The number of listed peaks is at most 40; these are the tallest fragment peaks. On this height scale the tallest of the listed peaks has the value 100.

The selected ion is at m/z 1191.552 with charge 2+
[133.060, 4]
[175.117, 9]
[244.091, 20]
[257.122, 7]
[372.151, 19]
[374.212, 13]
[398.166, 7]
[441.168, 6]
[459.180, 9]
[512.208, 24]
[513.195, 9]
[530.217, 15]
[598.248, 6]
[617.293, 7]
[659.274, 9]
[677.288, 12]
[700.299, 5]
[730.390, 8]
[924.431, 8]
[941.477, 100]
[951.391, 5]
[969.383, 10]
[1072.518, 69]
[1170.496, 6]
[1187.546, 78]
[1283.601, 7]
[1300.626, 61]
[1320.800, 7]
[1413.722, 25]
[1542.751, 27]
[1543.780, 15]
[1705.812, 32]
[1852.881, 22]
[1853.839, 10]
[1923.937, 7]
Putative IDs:
1. DQQSAFYEILN(deam)MPNLNEAQR (confident, 99%)
Modifications: deamidation on N11 | Theoretical neutral mass: 2381.0958 Da | Matched intensity: 90% | Cleavages seen: 15 of 19 | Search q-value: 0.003 | Observed mass: 2381.089 Da | Residues the ladder does not order: D1-Q2, P13-N14, N16-E17, A18-Q19
Annotation:
y(1) 175.117
b(2) 244.091
int(QQ) 257.122
b(3) 372.151
y(3) 374.212
b(4)-H2O 441.168
b(4) 459.180
b(5)-H2O 512.208
b(5)-NH3 513.195
b(5) 530.217
y(5) 617.293
b(6)-H2O 659.274
b(6) 677.288
y(6) 730.390
y(8) 941.477
b(8)-H2O 951.391
b(8) 969.383
y(9) 1072.518
y(10) 1187.546
y(11)-NH3 1283.601
y(11) 1300.626
y(12) 1413.722
y(13) 1542.751
y(14) 1705.812
y(15) 1852.881
y(16) 1923.937

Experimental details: The proteins were cleaved with trypsin. Fragmentation | HCD.